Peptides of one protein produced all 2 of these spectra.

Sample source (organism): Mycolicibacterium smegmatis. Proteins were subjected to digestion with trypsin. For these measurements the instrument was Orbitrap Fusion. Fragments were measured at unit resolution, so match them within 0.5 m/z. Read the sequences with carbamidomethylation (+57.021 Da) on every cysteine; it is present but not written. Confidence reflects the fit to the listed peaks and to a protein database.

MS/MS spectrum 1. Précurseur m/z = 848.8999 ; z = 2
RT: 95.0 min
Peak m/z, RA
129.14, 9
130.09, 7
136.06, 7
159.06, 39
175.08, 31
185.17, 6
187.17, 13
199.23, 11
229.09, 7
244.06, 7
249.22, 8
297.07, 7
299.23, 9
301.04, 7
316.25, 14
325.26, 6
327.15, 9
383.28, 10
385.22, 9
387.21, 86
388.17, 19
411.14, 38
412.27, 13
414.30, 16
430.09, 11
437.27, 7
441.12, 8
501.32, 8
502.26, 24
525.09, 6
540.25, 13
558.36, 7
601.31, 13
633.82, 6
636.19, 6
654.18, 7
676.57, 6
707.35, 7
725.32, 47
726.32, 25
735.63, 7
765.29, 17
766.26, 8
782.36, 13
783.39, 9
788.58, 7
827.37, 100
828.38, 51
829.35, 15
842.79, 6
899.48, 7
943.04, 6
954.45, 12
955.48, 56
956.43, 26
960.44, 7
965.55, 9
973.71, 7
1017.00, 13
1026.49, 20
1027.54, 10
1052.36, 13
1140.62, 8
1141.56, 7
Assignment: QLWENAGAPEVDPDR
ID confidence: 99%
Peak annotations: y1 = 175.08, y3 = 387.21, y4 = 502.26, y5 = 601.31, y7 = 827.37, y7++ = 414.30, y9 = 955.48, y10 = 1026.49, y11 = 1140.62, b3-NH3 = 411.14, b4-NH3 = 540.25, b5-NH3 = 654.18, b6-NH3 = 725.32, b7-NH3 = 782.36, immonium W = 159.06, y3 isotope = 388.17, b3-NH3 isotope = 412.27, b6-NH3 isotope = 726.32, b7-NH3 isotope = 783.39, y7 isotope = 828.38, y9 isotope = 956.43, y10 isotope = 1027.54

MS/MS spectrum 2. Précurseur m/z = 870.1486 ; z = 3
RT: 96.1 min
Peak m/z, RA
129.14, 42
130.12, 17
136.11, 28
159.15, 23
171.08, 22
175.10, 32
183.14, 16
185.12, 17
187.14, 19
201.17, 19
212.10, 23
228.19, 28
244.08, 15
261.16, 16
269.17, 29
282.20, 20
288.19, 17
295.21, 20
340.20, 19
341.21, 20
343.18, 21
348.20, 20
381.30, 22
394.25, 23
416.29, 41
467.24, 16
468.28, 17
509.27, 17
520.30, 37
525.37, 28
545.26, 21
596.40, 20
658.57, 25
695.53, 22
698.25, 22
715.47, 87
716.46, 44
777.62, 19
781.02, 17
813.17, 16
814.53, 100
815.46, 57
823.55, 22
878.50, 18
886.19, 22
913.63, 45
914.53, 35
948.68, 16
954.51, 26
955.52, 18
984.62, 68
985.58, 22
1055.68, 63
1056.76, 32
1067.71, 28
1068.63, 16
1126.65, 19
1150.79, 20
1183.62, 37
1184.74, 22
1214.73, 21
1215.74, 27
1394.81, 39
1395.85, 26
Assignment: KVSPLAVQMIM[+15.9949]PNGAAAVVGLELGAR
ID confidence: 95%
Peak annotations: y1 = 175.10, y4 = 416.29, y5 = 545.26, y7 = 715.47, y8 = 814.53, y9 = 913.63, y10 = 984.62, y11 = 1055.68, y12 = 1126.65, y13 = 1183.62, y15 = 1394.81, y15++ = 698.25, b2 = 228.19, b5 = 525.37, b6 = 596.40, b7 = 695.53, b7++ = 348.20, b8 = 823.55, b9 = 954.51, b10 = 1067.71, b11 = 1214.73, b15++ = 777.62, b16++ = 813.17, y19-H2O++ = 948.68, b4-H2O = 394.25, y7 isotope = 716.46, y8 isotope = 815.46, b9 isotope = 955.52, y10 isotope = 985.58, y11 isotope = 1056.76, b10 isotope = 1068.63, y13 isotope = 1184.74, y15 isotope = 1395.85

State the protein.
3-oxoacyl-(Acyl-carrier-protein) synthase 1 KasA (kasA, I7FPP0).

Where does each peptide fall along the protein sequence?
QLWENAGAPEVDPDR (93-107), KVSPLAVQMIMPNGAAAVVGLELGAR (136-161).

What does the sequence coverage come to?
Coverage = 41/416 residues = 10%.